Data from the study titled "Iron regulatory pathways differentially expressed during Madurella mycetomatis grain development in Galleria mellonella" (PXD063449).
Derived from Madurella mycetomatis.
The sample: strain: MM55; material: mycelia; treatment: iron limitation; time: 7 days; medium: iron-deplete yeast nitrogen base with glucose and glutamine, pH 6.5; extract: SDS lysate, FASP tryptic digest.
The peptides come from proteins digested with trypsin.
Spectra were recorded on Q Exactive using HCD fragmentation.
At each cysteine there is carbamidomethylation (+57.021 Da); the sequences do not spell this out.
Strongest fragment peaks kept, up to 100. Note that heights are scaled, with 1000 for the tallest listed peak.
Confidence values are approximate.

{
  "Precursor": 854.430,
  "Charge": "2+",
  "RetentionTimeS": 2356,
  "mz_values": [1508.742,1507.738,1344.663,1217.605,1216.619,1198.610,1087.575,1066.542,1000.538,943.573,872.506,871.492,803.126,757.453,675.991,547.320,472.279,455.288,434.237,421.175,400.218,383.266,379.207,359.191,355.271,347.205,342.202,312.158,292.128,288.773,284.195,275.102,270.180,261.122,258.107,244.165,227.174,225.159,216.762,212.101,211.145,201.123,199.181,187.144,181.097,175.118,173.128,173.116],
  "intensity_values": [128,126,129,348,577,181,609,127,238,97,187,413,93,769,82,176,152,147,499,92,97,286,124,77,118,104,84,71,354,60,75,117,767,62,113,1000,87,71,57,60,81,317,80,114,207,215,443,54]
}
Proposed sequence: TVYQESENPLISTAR - confident
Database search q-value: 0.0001 | From protein: Mitochondrial import inner membrane translocase subunit TIM44 (MMYC01_201805, A0A175WGP5) | Protein's organism: Madurella mycetomatis
Fragment annotation: [(175.12, "y1"), (347.21, "y3"), (434.24, "y4"), (547.32, "y5"), (757.45, "y7"), (871.49, "y8"), (1000.54, "y9"), (1087.58, "y10"), (1216.62, "y11"), (1344.66, "y12"), (1507.74, "y13"), (201.12, "b2"), (1198.61, "y11-H2O"), (173.13, "a2"), (199.18, "internal LI-CO"), (211.15, "internal PL"), (212.10, "internal NP"), (227.17, "internal LI"), (258.11, "internal QE"), (292.13, "internal YQ"), (421.18, "internal YQE"), (1508.74, "y13 isotope")]